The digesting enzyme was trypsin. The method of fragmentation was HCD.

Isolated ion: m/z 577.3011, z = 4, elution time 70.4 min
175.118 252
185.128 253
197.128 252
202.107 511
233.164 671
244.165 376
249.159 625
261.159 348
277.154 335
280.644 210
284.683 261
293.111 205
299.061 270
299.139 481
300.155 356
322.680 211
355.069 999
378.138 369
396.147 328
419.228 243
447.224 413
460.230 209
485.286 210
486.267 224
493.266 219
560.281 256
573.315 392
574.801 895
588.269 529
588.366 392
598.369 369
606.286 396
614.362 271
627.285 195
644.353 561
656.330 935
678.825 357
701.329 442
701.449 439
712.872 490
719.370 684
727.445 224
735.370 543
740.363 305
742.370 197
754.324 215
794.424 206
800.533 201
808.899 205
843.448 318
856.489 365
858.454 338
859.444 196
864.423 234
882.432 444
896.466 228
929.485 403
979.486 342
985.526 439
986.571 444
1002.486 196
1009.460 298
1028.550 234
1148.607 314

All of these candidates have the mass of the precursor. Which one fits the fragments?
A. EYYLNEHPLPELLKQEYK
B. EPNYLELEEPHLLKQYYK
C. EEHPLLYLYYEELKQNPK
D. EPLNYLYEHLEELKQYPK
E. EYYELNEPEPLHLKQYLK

Candidate C: EEHPLLYLYYEELKQNPK. Tally of matched b and y ions: 1 for A, 0 for B, 15 for C, 3 for D and 1 for E.

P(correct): 90%
Fragment annotation: {"244.165": "y2", "378.138": "b3-H2O", "396.147": "b3", "486.267": "y4", "493.266": "y8 2+", "574.801": "y9 2+", "588.269": "b5-H2O", "606.286": "b5", "614.362": "y5", "656.330": "y10 2+", "712.872": "y11 2+", "719.370": "b6", "727.445": "y6", "856.489": "y7", "864.423": "b7-H2O", "882.432": "b7", "985.526": "y8", "1148.607": "y9"}